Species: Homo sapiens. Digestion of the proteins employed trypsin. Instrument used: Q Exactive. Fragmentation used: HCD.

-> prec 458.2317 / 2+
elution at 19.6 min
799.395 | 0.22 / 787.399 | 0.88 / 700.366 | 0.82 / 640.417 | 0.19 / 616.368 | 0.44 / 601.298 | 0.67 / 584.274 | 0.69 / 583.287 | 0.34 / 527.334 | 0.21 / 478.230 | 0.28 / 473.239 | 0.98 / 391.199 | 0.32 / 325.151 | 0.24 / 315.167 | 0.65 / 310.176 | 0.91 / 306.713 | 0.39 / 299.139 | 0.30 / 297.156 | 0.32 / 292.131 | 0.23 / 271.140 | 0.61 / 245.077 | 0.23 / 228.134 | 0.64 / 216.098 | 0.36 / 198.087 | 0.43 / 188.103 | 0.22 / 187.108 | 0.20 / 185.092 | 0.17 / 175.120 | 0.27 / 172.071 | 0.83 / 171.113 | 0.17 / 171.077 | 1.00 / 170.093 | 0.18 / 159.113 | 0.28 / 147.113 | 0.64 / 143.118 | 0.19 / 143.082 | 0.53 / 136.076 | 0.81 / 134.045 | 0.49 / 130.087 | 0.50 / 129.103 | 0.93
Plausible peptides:
  [+57.0215]-ASVQYYK 90%
Formula: C42H62N10O13
Precursor mass error: -1.0 ppm
Intensity explained: 64%
Bonds covered: 6 of 6
Protein match: Lactase-like protein (LCTL, Q6UWM7)
Protein positions: 489-495
Precursor neutral mass: 914.449 Da
Order not fixed by the main ion series: none
Peak annotations: {"129.103": "y1-H2O", "130.087": "y1-NH3", "136.076": "imm Y", "147.113": "y1", "159.113": "int(SV-CO)", "187.108": "int(SV)", "188.103": "a2", "198.087": "b2-H2O", "216.098": "b2", "228.134": "int(VQ)", "292.131": "int(QY)", "297.156": "b3-H2O", "310.176": "y2", "315.167": "b3", "391.199": "int(VQY)", "473.239": "y3", "478.230": "int(SVQY)", "583.287": "y4-H2O", "584.274": "y4-NH3", "601.298": "y4", "700.366": "y5", "787.399": "y6"}